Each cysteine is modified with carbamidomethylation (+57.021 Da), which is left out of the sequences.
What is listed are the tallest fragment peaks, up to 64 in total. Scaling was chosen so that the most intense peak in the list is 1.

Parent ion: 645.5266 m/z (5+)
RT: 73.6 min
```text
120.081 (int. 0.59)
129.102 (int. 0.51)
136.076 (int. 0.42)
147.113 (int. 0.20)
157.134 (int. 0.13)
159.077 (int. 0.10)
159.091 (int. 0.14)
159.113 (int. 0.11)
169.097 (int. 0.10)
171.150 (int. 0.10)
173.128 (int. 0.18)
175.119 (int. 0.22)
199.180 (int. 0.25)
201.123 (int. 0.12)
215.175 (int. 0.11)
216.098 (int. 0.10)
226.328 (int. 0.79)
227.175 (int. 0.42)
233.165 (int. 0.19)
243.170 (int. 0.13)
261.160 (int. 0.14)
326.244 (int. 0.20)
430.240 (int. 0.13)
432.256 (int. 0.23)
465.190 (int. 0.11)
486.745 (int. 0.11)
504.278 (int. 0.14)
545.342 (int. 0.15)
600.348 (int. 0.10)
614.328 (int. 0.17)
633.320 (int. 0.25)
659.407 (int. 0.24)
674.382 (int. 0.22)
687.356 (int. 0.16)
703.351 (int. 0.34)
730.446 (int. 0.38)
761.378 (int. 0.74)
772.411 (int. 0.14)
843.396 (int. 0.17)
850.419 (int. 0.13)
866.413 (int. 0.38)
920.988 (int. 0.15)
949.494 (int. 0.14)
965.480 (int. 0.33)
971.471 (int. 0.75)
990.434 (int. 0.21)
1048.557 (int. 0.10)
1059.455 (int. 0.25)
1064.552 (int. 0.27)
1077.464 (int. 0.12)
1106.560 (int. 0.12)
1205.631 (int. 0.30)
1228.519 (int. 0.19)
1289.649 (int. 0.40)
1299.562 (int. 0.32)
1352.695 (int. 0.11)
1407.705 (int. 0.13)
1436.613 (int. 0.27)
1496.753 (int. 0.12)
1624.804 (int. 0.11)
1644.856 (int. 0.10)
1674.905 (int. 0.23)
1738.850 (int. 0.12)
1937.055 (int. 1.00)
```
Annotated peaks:
175.119 → y1
432.256 → y4
545.342 → y5
674.382 → y6
1674.905 → y15
465.190 → b7^2+
1228.519 → b10
1299.562 → b11
1436.613 → b12
120.081 → immonium F
Ranking:
#1 DRFEDHEIEGAHLPALTKEDFVELGVTR (very likely)
Modified residues: none; Formula: C142H219N39O47; Neutral mass: 3222.597 Da; Order not fixed by the main ion series: D1-E7, I8-G10, P14-V22, G25-T27

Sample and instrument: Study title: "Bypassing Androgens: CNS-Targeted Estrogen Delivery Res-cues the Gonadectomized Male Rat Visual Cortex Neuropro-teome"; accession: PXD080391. Sample origin: Rattus norvegicus. Recorded for this sample: strain: Brown Norway; material: visual cortex; treatment: orchiectomy. Protease for the digest: trypsin. The spectra were recorded on Orbitrap Exploris 480.